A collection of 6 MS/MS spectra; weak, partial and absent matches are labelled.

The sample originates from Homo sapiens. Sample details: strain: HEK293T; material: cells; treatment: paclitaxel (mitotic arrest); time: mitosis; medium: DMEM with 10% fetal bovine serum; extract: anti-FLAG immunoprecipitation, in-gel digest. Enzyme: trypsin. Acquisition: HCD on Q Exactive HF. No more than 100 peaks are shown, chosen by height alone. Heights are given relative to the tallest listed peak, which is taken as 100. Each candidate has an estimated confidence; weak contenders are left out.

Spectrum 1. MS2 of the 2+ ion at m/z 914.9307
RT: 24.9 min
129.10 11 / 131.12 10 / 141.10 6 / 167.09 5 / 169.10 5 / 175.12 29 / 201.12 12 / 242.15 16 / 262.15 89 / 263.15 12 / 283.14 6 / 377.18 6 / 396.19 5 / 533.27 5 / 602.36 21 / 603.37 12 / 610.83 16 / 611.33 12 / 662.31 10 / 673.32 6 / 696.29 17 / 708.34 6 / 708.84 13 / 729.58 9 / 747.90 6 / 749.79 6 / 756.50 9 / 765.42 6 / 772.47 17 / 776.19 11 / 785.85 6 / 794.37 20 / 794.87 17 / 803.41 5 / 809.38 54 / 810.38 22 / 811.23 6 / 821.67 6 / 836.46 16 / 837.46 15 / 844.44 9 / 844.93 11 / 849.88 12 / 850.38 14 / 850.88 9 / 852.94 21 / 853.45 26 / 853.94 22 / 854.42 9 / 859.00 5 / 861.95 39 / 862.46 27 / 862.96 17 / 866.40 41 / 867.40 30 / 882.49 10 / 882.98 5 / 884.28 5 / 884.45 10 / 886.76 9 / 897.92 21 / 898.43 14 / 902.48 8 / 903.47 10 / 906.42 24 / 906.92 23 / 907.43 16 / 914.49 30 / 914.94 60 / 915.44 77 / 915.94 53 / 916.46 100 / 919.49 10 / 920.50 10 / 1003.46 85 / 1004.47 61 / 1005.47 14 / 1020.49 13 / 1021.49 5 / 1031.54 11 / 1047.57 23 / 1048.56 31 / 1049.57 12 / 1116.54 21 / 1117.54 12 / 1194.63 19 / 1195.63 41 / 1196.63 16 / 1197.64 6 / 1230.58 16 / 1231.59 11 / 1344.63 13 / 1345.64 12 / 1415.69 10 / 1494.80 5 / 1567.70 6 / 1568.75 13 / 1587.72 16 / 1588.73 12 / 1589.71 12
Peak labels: 175.12 = y1, 262.15 = y2, 377.18 = y3, 662.31 = y5, 809.38 = y6, 866.40 = y7, 1003.46 = y8, 1116.54 = y9, 1230.58 = y10, 1344.63 = y11, 1415.69 = y12, 708.34 = y12²⁺, 1587.72 = y14, 794.37 = y14²⁺, 242.15 = b2, 1020.49 = b10, 1567.70 = b14, 785.85 = y14-NH3²⁺, 849.88 = y15-NH3²⁺, 396.19 = b4-H2O, 696.29 = b7-NH3, 906.42 = parent-NH3²⁺, 914.94 = parent²⁺, 263.15 = y2 isotope, 794.87 = y14²⁺ isotope, 810.38 = y6 isotope, 850.38 = y15-NH3²⁺ isotope, 850.88 = y15-NH3²⁺ 2nd isotope, 867.40 = y7 isotope, 906.92 = parent-NH3²⁺ isotope, 907.43 = parent-NH3²⁺ 2nd isotope, 915.44 = parent²⁺ isotope, 915.94 = parent²⁺ 2nd isotope, 1004.47 = y8 isotope, 1005.47 = y8 2nd isotope, 1021.49 = b10 isotope, 1117.54 = y9 isotope, 1231.59 = y10 isotope, 1345.64 = y11 isotope, 1588.73 = y14 isotope
Proposed sequence: LQGDANNLHGFE(+57.02)VDSR
Match confidence: 35%
Close rivals: LQGDANNLH(+57.02)GFEVDSR (confidence 20%); LQGDANNLHGFEVD(+57.02)SR (confidence 20%)
Localization is not certain.
Precursor neutral mass: 1827.847 Da

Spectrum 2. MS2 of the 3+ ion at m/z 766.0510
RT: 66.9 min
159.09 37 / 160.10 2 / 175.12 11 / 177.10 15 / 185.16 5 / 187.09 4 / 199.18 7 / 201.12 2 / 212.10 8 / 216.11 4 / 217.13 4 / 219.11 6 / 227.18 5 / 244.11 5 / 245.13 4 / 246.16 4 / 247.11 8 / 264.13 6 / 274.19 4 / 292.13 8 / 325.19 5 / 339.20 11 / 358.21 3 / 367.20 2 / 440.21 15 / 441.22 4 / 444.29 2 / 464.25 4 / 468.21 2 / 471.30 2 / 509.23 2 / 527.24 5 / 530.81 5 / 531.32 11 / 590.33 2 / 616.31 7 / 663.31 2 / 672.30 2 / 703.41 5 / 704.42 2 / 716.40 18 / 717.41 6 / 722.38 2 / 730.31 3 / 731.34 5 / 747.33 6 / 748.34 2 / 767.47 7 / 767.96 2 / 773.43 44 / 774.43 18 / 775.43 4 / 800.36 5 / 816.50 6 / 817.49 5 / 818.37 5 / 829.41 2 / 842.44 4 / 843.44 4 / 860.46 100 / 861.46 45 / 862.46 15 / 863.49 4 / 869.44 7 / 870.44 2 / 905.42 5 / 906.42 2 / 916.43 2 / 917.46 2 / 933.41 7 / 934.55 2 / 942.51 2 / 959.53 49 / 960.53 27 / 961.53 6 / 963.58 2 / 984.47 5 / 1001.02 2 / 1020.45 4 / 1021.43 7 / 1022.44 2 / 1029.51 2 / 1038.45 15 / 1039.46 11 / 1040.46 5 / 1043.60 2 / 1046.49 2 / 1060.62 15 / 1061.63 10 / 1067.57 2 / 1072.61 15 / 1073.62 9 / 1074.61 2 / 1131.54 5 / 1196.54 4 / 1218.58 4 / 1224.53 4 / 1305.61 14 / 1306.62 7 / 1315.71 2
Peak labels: 175.12 = y1, 274.19 = y2, 444.29 = y4, 531.32 = y5, 716.40 = y7, 773.43 = y8, 860.46 = y9, 959.53 = y10, 1072.61 = y11, 1315.71 = y13, 292.13 = b2, 616.31 = b5, 731.34 = b6, 818.37 = b7, 1038.45 = b9, 1224.53 = b10, 842.44 = y9-H2O, 800.36 = b7-H2O, 1020.45 = b9-H2O, 1021.43 = b9-NH3, 177.10 = a1, 264.13 = a2, 1196.54 = a10, 212.10 = int PN, 216.11 = int GW-CO, 244.11 = int GW, 325.19 = int PNL, 440.21 = int PNLD, 527.24 = int PNLDS, 159.09 = imm W, 160.10 = imm W isotope, 441.22 = int PNLD isotope, 717.41 = y7 isotope, 774.43 = y8 isotope, 775.43 = y8 2nd isotope, 843.44 = y9-H2O isotope, 861.46 = y9 isotope, 862.46 = y9 2nd isotope, 960.53 = y10 isotope, 961.53 = y10 2nd isotope, 1039.46 = b9 isotope, 1040.46 = b9 2nd isotope, 1073.62 = y11 isotope
Proposed sequence: (+57.02)-FSPNLDSYGWLVSGGQSGLVR
Match confidence: 70%
Precursor neutral mass: 2295.131 Da

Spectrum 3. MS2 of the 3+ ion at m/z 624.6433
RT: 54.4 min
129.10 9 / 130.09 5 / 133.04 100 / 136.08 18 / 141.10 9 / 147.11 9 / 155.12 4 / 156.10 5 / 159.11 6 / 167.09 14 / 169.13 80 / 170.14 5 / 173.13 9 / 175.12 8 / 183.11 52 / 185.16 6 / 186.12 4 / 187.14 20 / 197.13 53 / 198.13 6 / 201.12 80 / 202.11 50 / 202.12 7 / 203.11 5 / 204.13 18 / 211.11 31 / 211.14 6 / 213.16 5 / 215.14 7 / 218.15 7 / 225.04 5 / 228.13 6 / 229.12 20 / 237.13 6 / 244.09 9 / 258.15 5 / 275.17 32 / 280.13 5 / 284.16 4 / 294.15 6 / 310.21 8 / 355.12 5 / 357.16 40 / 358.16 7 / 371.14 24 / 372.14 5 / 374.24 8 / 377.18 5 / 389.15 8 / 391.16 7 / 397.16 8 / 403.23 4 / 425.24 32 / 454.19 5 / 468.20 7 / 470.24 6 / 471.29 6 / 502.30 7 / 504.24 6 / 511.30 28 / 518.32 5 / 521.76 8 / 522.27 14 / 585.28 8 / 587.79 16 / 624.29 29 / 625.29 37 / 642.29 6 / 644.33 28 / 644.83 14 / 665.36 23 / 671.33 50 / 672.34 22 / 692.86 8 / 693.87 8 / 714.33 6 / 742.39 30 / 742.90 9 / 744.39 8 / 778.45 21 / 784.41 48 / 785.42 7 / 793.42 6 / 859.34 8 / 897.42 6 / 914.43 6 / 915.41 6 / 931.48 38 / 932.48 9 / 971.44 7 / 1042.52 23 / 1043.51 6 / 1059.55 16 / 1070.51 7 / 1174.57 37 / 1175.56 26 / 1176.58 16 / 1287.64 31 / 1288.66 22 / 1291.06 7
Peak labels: 147.11 = y1, 218.15 = y2, 159.11 = y3²⁺, 511.30 = y4, 671.33 = y5, 784.41 = y6, 931.48 = y7, 1059.55 = y8, 1174.57 = y9, 587.79 = y9²⁺, 1287.64 = y10, 644.33 = y10²⁺, 693.87 = y11²⁺, 742.39 = y12²⁺, 229.12 = b2, 389.15 = b3, 585.28 = b5, 129.10 = y1-H2O, 130.09 = y1-NH3, 1042.52 = y8-NH3, 521.76 = y8-NH3²⁺, 211.11 = b2-H2O, 371.14 = b3-H2O, 468.20 = b4-H2O, 1070.51 = b9-H2O, 201.12 = a2, 310.21 = int PVL, 357.16 = int VC(+57.02)P, 391.16 = int DQF, 425.24 = int PVLD, 454.19 = int C(+57.02)H(+57.02)V, 470.24 = int C(+57.02)PVL, 133.04 = imm C(cam), 202.12 = a2 isotope, 358.16 = int VC(+57.02)P isotope, 644.83 = y10²⁺ isotope, 672.34 = y5 isotope, 742.90 = y12²⁺ isotope, 785.42 = y6 isotope, 932.48 = y7 isotope, 1043.51 = y8-NH3 isotope
Proposed sequence: EVC(+57.02)PVLDQFLC(+57.02)H(+57.02)VAK
Match confidence: 30%
Close rivals: EVC(+57.02)PVLDQFLC(+57.02)HVAK(+57.02) (confidence 25%)
Localization is not certain.
Precursor neutral mass: 1870.908 Da

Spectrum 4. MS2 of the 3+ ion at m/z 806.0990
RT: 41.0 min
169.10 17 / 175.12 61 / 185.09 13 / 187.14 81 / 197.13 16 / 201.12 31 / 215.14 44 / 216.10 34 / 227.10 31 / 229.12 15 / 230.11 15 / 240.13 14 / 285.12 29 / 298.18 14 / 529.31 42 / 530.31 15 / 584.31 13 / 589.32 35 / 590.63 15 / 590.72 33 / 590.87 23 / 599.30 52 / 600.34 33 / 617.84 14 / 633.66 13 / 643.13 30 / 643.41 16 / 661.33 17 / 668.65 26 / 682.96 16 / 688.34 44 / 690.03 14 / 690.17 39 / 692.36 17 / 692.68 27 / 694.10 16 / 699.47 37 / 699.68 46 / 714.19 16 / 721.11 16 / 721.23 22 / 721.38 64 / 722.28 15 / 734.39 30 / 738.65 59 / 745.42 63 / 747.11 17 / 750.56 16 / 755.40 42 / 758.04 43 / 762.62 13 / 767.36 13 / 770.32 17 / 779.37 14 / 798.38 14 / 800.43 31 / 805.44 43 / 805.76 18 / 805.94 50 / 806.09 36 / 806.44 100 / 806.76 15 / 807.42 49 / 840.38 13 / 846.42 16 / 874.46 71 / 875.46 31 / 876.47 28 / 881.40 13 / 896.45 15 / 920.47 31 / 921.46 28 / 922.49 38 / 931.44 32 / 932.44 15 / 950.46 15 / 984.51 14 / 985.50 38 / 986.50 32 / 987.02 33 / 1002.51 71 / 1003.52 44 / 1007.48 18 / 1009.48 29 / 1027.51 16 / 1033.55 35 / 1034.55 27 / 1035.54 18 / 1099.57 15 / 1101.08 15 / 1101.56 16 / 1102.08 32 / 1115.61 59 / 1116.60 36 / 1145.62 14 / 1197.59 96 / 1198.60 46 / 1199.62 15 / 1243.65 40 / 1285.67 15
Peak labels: 175.12 = y1, 745.42 = y6, 874.46 = y7, 1002.51 = y8, 1115.61 = y9, 1243.65 = y10, 800.43 = y13²⁺, 1101.08 = y18²⁺, 734.39 = y18³⁺, 215.14 = b2, 931.44 = b8, 984.51 = y8-H2O, 985.50 = y8-NH3, 197.13 = b2-H2O, 298.18 = b3-H2O, 1027.51 = b9-NH3, 187.14 = a2, 805.76 = parent³⁺, 806.09 = parent³⁺ isotope, 875.46 = y7 isotope, 876.47 = y7 2nd isotope, 986.50 = y8-NH3 isotope, 1003.52 = y8 isotope, 1116.60 = y9 isotope
Proposed sequence: TLTQEKDDLKQLQESLQIER isolated at M+1
Match confidence: 98%
Modified residues: none
Calculated monoisotopic mass: 2414.2653 Da
Explained intensity: 31%
Taxon: Homo sapiens
Precursor neutral mass: 2415.275 Da (M+1 peak)

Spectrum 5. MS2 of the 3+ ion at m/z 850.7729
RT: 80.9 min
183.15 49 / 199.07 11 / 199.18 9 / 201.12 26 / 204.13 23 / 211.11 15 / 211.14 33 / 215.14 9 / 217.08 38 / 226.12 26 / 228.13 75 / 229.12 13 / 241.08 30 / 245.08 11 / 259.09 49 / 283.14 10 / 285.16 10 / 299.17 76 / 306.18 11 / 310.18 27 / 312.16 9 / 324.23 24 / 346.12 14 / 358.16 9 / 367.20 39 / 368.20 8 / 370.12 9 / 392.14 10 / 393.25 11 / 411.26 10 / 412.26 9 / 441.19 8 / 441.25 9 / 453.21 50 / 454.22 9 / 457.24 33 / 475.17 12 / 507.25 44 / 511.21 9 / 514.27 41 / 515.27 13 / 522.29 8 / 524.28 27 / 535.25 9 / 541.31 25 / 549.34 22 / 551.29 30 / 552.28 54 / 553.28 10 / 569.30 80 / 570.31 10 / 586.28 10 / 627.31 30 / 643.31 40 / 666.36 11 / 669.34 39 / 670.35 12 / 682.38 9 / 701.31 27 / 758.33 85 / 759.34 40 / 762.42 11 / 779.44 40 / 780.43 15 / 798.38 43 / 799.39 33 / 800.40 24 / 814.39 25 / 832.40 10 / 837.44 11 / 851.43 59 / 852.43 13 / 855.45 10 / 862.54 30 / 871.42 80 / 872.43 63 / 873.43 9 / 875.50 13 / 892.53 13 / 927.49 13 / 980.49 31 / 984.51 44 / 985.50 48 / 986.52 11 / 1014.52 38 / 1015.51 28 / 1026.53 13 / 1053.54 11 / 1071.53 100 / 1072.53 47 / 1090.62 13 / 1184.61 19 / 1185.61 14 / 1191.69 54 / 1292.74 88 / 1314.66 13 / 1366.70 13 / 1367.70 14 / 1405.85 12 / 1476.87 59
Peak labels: 204.13 = y1, 367.20 = y2, 514.27 = y3, 643.31 = y4, 758.33 = y5, 871.42 = y6, 984.51 = y7, 1071.53 = y8, 1184.61 = y9, 299.17 = b3, 569.30 = b6, 666.36 = b7, 779.44 = b8, 892.53 = b9, 1366.70 = b13, 1053.54 = y8-H2O, 453.21 = b5-NH3, 551.29 = b6-H2O, 552.28 = b6-NH3, 762.42 = b8-NH3, 875.50 = b9-NH3, 541.31 = a6, 285.16 = int GLN, 324.23 = int PIL, 346.12 = int SEE, 358.16 = int LDE, 475.17 = int SEEE, 669.34 = int PILSEE, 368.20 = y2 isotope, 515.27 = y3 isotope, 553.28 = b6-NH3 isotope, 670.35 = int PILSEE isotope, 759.34 = y5 isotope, 872.43 = y6 isotope, 873.43 = y6 2nd isotope, 1072.53 = y8 isotope, 1185.61 = y9 isotope, 1367.70 = b13 isotope
Proposed sequence: QGLNGVPILSEEELSLLDEFYK(+57.02)
Match confidence: 70%
Close rivals: QGLNGVPILSEEELSLLDE(+57.02)FYK (confidence 5%)
Localization is not certain.
Precursor neutral mass: 2549.297 Da

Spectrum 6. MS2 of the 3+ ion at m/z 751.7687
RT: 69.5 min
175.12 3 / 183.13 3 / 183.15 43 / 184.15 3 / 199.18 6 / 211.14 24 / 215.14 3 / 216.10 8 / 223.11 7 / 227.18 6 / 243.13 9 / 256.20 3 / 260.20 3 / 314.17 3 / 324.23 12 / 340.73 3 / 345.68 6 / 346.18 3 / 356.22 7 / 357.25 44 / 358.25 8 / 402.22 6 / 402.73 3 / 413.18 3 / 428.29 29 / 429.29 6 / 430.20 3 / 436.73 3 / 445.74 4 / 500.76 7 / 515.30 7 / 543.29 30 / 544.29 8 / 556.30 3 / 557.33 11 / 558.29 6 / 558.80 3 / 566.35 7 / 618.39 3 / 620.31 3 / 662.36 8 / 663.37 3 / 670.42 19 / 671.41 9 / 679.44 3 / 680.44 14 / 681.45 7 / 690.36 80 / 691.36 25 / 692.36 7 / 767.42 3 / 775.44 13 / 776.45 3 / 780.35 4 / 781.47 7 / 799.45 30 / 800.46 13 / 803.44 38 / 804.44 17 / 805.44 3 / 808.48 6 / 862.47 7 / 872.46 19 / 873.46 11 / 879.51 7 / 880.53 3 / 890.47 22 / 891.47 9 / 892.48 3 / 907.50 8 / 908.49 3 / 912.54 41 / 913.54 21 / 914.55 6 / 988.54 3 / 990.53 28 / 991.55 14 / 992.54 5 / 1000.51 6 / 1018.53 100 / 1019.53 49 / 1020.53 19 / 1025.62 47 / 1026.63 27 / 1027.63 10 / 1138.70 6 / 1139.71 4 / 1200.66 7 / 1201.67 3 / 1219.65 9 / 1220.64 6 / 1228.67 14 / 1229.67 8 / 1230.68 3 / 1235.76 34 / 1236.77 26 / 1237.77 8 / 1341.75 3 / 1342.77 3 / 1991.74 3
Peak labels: 260.20 = y2, 357.25 = y3, 428.29 = y4, 557.33 = y5, 670.42 = y6, 799.45 = y7, 912.54 = y8, 1025.62 = y9, 1138.70 = y10, 1235.76 = y11, 618.39 = y11²⁺, 430.20 = b3, 543.29 = b4, 690.36 = b5, 345.68 = b5²⁺, 803.44 = b6, 402.22 = b6²⁺, 890.47 = b7, 445.74 = b7²⁺, 1018.53 = b8, 558.29 = b9²⁺, 1228.67 = b10, 1341.75 = b11, 413.18 = b3-NH3, 872.46 = b7-H2O, 436.73 = b7-H2O²⁺, 500.76 = b8-H2O²⁺, 988.54 = b17-H2O²⁺, 515.30 = a4, 662.36 = a5, 775.44 = a6, 990.53 = a8, 183.15 = int PI-CO, 199.18 = int IL-CO, 211.14 = int PI, 215.14 = int EI-CO, 216.10 = int SQ, 227.18 = int IL, 243.13 = int EI, 314.17 = int LEA, 324.23 = int PIL, 356.22 = int LLE, 566.35 = int PILLE, 679.44 = int PILLEL, 184.15 = int PI-CO isotope, 346.18 = b5²⁺ isotope, 358.25 = y3 isotope, 429.29 = y4 isotope, 544.29 = b4 isotope, 558.80 = b9²⁺ isotope, 663.37 = a5 isotope, 671.41 = y6 isotope, 691.36 = b5 isotope, 692.36 = b5 2nd isotope, 800.46 = y7 isotope, 873.46 = b7-H2O isotope, 891.47 = b7 isotope, 892.48 = b7 2nd isotope, 913.54 = y8 isotope, 914.55 = y8 2nd isotope, 991.55 = a8 isotope, 992.54 = a8 2nd isotope, 1019.53 = b8 isotope, 1020.53 = b8 2nd isotope, 1026.63 = y9 isotope, 1027.63 = y9 2nd isotope, 1139.71 = y10 isotope, 1229.67 = b10 isotope, 1230.68 = b10 2nd isotope, 1236.77 = y11 isotope, 1237.77 = y11 2nd isotope
Proposed sequence: (+57.02)-SREIFLSQPILLELEAPLK
Match confidence: 70%
Precursor neutral mass: 2252.284 Da